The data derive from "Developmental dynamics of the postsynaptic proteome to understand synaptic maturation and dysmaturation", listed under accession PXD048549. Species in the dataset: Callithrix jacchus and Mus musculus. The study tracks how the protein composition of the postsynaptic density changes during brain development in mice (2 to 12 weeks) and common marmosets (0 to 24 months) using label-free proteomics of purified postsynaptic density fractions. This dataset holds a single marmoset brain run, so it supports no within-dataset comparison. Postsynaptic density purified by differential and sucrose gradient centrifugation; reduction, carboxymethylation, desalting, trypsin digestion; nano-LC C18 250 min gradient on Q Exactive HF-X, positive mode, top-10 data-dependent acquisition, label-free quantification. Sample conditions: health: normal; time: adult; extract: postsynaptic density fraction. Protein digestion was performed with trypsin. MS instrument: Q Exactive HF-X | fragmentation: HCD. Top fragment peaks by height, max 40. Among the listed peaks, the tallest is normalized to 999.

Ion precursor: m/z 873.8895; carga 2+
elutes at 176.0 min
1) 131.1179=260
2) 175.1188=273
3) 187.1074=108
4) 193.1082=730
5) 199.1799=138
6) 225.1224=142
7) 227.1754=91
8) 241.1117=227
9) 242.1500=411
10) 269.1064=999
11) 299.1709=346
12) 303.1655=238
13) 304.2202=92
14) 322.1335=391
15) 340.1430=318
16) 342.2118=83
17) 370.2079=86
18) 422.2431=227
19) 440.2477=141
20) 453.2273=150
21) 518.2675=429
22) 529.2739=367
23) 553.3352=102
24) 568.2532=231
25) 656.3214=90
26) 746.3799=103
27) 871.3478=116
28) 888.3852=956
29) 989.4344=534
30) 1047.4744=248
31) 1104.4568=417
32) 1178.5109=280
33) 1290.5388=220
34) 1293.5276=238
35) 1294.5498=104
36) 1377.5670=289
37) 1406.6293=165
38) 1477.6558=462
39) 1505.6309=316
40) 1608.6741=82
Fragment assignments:
- 175.1188: y1
- 225.1224: b2-NH3
- 242.1500: b2
- 299.1709: b3
- 342.2118: a4
- 370.2079: b4
- 529.2739: y4
- 888.3852: y7
- 989.4344: y8
- 1104.4568: y9
- 1290.5388: y10
- 1377.5670: y11
- 1505.6309: y13
Match: LQGASWDTPTC(+58.01)PQER
Confidence in the match: 0.99
Formula: C73H111N21O27S
Calculated monoisotopic mass: 1745.7679 Da
Mass error: -2.0 ppm
Matched intensity: 40%
Backbone bonds with an ion: 9 of 14
Protein match: Membrane protein MLC1 (MLC1, U3EWQ0)
Position in protein: 335-349
Species: Callithrix jacchus
Precursor neutral mass: 1745.764 Da